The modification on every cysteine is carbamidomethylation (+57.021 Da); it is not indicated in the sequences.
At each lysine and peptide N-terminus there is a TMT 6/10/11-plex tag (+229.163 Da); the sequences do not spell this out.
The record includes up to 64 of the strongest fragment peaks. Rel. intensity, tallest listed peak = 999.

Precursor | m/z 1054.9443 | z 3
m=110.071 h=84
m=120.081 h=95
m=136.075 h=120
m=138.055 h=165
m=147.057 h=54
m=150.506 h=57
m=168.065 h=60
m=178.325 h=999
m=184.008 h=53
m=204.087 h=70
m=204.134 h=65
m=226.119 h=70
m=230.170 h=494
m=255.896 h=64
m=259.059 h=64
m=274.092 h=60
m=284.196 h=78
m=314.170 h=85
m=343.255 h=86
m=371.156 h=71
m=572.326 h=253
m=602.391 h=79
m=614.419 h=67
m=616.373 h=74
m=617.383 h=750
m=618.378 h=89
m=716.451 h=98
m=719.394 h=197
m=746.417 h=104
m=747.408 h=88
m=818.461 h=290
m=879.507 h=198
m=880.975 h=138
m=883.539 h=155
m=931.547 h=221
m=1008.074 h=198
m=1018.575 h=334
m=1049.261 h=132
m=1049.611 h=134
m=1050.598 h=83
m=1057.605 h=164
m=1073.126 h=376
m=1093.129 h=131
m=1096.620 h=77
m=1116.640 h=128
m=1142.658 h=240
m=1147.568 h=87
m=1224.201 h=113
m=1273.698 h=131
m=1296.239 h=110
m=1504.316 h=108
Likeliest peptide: INDFVLSPGPQPYKVAVYVPGSK (prob. 99%)
Precursor mass error: +0.4 ppm; Share of listed intensity explained: 63%; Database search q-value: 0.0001; Taxon: Homo sapiens; Order not shown by the fragments: N2-D3, P8-Q11, P12-K14, P20-K23
Fragment matches: 120.081 immonium F, 136.075 immonium Y, 226.119 internal PQ, 230.170 whole tag, 343.255 b1, 572.326 b3, 617.383 y4, 618.378 internal PYK, 716.451 y5, 719.394 b4, 818.461 b5, 879.507 y6, 883.539 y12^2, 931.547 b6, 1008.074 b14^2, 1018.575 b7, 1049.261 precursor-NH3^3, 1049.611 y8, 1057.605 b15^2, 1073.126 y16^2, 1093.129 b16^2, 1116.640 y17^2, 1142.658 b17^2, 1224.201 b18^2, 1296.239 y20^2

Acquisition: In terms of species, the sample is from Homo sapiens. Experimental condition: material: cultured cells. The protease here was trypsin. Spectra from Orbitrap Fusion Lumos, fragmentation method HCD.